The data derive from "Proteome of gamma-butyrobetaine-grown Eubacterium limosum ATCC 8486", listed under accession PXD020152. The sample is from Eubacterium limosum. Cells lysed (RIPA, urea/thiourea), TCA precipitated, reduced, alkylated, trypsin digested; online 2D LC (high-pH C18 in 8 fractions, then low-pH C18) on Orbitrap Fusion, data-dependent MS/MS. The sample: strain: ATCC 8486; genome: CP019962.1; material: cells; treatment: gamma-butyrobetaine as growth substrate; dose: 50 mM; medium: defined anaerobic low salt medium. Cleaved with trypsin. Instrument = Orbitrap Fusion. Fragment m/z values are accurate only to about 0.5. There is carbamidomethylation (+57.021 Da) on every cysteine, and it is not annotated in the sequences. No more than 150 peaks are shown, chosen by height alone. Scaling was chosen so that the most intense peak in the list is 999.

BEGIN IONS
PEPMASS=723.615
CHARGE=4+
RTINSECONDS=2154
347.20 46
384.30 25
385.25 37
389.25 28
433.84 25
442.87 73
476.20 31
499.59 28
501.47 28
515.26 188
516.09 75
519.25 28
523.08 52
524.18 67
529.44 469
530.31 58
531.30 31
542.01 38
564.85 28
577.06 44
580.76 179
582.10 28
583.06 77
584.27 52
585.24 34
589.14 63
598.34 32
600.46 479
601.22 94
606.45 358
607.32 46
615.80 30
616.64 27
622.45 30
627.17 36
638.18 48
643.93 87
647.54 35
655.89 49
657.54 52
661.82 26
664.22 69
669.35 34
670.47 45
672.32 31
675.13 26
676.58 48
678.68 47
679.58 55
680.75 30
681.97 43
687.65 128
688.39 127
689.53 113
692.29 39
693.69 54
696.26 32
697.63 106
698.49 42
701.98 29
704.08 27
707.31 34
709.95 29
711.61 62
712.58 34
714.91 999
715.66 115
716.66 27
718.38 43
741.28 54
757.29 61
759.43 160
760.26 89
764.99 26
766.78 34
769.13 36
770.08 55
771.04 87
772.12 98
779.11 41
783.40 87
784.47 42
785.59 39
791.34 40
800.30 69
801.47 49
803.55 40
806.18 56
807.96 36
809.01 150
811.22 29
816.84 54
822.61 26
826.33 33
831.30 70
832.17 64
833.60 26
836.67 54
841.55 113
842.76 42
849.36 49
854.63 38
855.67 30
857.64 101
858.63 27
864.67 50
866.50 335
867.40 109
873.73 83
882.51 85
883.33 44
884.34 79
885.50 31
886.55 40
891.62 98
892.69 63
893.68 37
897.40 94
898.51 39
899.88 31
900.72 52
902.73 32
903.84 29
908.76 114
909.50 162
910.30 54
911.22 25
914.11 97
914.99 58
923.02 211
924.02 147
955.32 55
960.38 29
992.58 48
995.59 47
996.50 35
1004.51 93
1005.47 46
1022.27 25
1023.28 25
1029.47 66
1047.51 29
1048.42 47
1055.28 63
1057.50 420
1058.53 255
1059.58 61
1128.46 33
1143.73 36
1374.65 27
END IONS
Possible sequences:
1. AIAQAEAGATYIDVCAGTAPEIELESLK, probability 0.99
Modifications: only the fixed ones; Chemical formula: C125H203N31O45S; Calculated monoisotopic mass: 2890.4270 Da; From protein: Methylcorrinoid:tetrahydrofolate methyltransferase (mtqA, P0DX08); Taxon: Eubacterium limosum; Neutral mass: 2890.431 Da
Fragment matches: 347.20 = y3, 384.30 = b4, 476.20 = y4, 529.44 = y9++, 580.76 = b12++, 643.93 = y12++, 687.65 = b14++, 718.38 = y6, 759.43 = y14++, 783.40 = b9, 784.47 = b9 isotope, 809.01 = y15++, 857.64 = y16-H2O++, 866.50 = y16++, 882.51 = b18++, 914.11 = y17-H2O++, 923.02 = y17++, 1004.51 = y18++, 1047.51 = b11, 1057.50 = y9, 1058.53 = y9 isotope, 1374.65 = b14